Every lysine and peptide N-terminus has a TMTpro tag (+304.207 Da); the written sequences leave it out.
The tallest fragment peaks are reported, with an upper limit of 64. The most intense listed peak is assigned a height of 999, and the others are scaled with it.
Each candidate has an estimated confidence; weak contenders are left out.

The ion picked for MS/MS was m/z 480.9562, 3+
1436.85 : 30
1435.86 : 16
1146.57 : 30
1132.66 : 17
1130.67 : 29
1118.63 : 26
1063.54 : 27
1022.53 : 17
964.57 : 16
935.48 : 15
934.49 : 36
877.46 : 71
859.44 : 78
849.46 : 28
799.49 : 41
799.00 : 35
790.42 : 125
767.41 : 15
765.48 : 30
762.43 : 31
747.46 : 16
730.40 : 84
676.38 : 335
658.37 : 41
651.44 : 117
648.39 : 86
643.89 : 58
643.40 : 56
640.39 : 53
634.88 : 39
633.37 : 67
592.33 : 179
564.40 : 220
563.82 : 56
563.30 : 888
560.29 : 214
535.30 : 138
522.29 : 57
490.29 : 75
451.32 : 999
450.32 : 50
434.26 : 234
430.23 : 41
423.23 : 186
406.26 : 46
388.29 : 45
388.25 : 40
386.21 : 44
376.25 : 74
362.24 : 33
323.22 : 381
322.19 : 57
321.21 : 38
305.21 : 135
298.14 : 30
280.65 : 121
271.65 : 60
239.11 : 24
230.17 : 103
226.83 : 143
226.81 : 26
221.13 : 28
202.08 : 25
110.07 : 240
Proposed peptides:
#1 EEINSLK - strong, 95%
Mods: only the fixed ones | Molecular formula: C51[13C]14H111N11[15N]4O20 | Monoisotopic mass: 1439.8481 Da | Matched intensity: 54% | Backbone bonds with an ion: 6 of 6 | Residues the ladder does not order: none
Peak assignments:
1436.85 : 30 "?"
1435.86 : 16 "?"
1146.57 : 30 "?"
1132.66 : 17 "?"
1130.67 : 29 "?"
1118.63 : 26 "?"
1063.54 : 27 "?"
1022.53 : 17 "?"
964.57 : 16 "?"
935.48 : 15 "?"
934.49 : 36 "?"
877.46 : 71 "b5+"
859.44 : 78 "b5-H2O+"
849.46 : 28 "a5+"
799.49 : 41 "?"
799.00 : 35 "?"
790.42 : 125 "b4+"
767.41 : 15 "?"
765.48 : 30 "y4+"
762.43 : 31 "a4+"
747.46 : 16 "y4-H2O+"
730.40 : 84 "?"
676.38 : 335 "b3+"
658.37 : 41 "b3-H2O+"
651.44 : 117 "y3+"
648.39 : 86 "a3+"
643.89 : 58 "?"
643.40 : 56 "?"
640.39 : 53 "?"
634.88 : 39 "?"
633.37 : 67 "?"
592.33 : 179 "?"
564.40 : 220 "y2+"
563.82 : 56 "?"
563.30 : 888 "b2+"
560.29 : 214 "?"
535.30 : 138 "a2+"
522.29 : 57 "?"
490.29 : 75 "?"
451.32 : 999 "y1+"
450.32 : 50 "?"
434.26 : 234 "b1+"
430.23 : 41 "?"
423.23 : 186 "?"
406.26 : 46 "a1+"
388.29 : 45 "?"
388.25 : 40 "?"
386.21 : 44 "?"
376.25 : 74 "?"
362.24 : 33 "?"
323.22 : 381 "?"
322.19 : 57 "?"
321.21 : 38 "?"
305.21 : 135 "whole tag"
298.14 : 30 "?"
280.65 : 121 "?"
271.65 : 60 "?"
239.11 : 24 "?"
230.17 : 103 "?"
226.83 : 143 "?"
226.81 : 26 "?"
221.13 : 28 "?"
202.08 : 25 "int. NS"
110.07 : 240 "?"

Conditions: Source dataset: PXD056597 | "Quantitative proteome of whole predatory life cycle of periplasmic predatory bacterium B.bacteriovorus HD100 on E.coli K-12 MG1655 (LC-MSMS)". The material is from Bdellovibrio bacteriovorus HD100. Peptides were generated by digestion with trypsin. The mass spectrometer used for acquisition was Orbitrap Fusion Lumos.